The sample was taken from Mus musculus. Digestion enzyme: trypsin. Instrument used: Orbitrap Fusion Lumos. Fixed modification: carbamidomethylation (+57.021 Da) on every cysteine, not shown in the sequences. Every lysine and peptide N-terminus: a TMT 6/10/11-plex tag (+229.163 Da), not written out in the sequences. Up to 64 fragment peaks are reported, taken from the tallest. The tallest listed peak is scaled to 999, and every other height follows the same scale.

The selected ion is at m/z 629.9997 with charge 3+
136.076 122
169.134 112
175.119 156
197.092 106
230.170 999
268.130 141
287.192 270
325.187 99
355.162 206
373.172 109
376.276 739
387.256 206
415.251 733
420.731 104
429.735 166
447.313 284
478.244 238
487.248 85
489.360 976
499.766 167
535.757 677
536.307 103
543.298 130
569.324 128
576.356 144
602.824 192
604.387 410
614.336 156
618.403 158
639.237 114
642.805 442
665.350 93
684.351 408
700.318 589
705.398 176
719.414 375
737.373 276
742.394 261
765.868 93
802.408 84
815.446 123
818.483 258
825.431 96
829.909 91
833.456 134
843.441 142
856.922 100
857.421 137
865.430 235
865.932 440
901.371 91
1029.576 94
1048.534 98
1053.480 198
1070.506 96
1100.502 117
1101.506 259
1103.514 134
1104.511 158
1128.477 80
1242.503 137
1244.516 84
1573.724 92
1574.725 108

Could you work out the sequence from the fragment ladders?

The precursor at m/z 629.9997 with charge 3+ has a neutral mass of 1886.977 Da.

Starting from water plus a proton (19.018), the y series reads from the C-terminus:
y1 376.276: +357.258 = K(+229.16)
y2 489.360: +113.084 = L/I
y3 604.387: +115.027 = D
y4 719.414: +115.027 = D
y5 818.483: +99.069 = V
y7 1048.534: +230.051 = possibly D + D
From the last y ion to the whole peptide (MH+): 839.45 = a stretch that the mass alone does not identify

Take a proton (1.007) as the start and read the b series from the N-terminus:
b1 287.192: +286.185 = G with the terminal +229.16
b2 415.251: +128.059 = Q
b4 569.324: +154.073 = maybe G + P; order not shown
b5 684.351: +115.027 = D
b ion 1070.506: +386.155 = a stretch that the mass alone does not identify

b 684.351 plus y 1048.534 differs from the neutral mass plus two protons by 156.11 = R

The steps fix GQ<gap 154.073>DR<gap 230.051>VDDLK, where a mass stands for residues that they leave open. L stands for leucine or isoleucine, which have the same mass.

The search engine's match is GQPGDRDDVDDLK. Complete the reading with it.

154.073 Da is PG, whose residues add up to 154.074.
230.051 Da is DD, whose residues add up to 230.054.
The peptide's calculated mass is 1886.974 Da.

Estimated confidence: 0.99
Identified fragments: 230.170 intact tag, 287.192 b1, 376.276 y1, 387.256 a2, 415.251 b2, 420.731 b6^2, 478.244 b7^2, 489.360 y2, 535.757 b8^2, 569.324 b4, 602.824 y8^2, 604.387 y3, 642.805 b10^2, 684.351 b5, 700.318 b11^2, 719.414 y4, 737.373 y11^2, 818.483 y5, 1048.534 y7, 1053.480 b8-17, 1070.506 b8